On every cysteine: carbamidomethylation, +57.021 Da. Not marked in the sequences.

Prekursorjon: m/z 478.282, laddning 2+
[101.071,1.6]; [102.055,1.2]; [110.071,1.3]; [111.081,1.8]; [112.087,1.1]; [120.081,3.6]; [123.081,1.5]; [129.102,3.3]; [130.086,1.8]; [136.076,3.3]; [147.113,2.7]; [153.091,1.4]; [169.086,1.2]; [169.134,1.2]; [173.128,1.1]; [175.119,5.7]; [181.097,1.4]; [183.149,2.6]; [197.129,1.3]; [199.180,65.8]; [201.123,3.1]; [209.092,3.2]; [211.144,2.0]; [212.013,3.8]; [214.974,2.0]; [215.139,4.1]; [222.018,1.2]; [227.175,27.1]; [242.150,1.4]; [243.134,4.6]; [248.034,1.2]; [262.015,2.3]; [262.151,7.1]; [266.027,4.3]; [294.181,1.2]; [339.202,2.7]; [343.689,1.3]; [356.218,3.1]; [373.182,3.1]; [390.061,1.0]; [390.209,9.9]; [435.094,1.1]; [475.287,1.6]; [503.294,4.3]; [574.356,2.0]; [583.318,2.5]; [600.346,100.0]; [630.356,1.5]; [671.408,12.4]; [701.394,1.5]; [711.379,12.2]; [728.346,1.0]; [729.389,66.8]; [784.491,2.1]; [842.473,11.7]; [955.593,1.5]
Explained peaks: 600.346 y(5) | 729.389 y(6) | 199.180 a(2) | 227.175 b(2) | 711.379 y(6)-18 | 842.473 y(7) | 390.209 y(3) | 262.151 y(2) | 175.119 y(1) | 243.134 internal-IE | 503.294 y(4) | 215.139 internal-IE-28 | 356.218 b(3) | 373.182 y(3)-17 | 339.202 internal-PIQ | 183.149 internal-PI-28 | 583.318 y(5)-17 | 211.144 internal-PI | 101.071 immonium Q | 242.150 internal-IQ | 102.055 immonium E | 112.087 immonium R-17
What it could be:
1. IIEPIQSR [0.99]
PTMs: none
Molecular formula: C42H74N12O13
Calculated monoisotopic mass: 954.5498 Da
Intensity explained: 82%
Bond coverage: 7 of 7
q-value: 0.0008
Taxon: Homo sapiens
Observed mass: 954.549 Da

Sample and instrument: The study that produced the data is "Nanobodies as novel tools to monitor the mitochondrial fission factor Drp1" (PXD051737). The sample was sourced from Homo sapiens. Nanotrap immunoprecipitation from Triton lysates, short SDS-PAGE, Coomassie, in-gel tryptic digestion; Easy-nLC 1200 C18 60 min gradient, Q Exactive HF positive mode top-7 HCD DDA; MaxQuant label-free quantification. The sample: strain: U2OS; material: cell lysate pull-down (bound fraction); extract: nanotrap immunoprecipitation. The proteins were cleaved with trypsin. Spectra were acquired on Q Exactive HF. Fragment m/z values are singly charged equivalents where a charge could be assigned, and as recorded otherwise.